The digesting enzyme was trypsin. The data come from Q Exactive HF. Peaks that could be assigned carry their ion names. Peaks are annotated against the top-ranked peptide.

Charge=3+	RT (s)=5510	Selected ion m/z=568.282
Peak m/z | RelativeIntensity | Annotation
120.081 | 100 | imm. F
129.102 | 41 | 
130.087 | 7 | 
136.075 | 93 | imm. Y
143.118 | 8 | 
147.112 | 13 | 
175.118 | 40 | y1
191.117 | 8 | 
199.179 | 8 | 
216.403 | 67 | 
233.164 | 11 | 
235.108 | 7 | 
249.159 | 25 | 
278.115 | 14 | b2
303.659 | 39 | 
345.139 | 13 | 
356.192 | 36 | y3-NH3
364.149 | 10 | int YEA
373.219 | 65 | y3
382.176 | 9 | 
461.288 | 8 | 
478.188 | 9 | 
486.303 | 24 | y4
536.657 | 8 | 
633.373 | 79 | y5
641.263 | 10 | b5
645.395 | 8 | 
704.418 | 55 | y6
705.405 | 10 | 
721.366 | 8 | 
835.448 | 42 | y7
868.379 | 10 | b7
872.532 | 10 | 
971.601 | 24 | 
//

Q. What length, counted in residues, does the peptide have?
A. The peptide is 14 residues long.

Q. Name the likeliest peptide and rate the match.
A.
1) YNYEAVQMAFLPTR | 99%

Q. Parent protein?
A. Formate acetyltransferase (pfl, Q59934), residues 504 to 517.

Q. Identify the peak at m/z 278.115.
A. The ion b2 accounts for m/z 278.115: the first 2 residues (YN), charge 1+.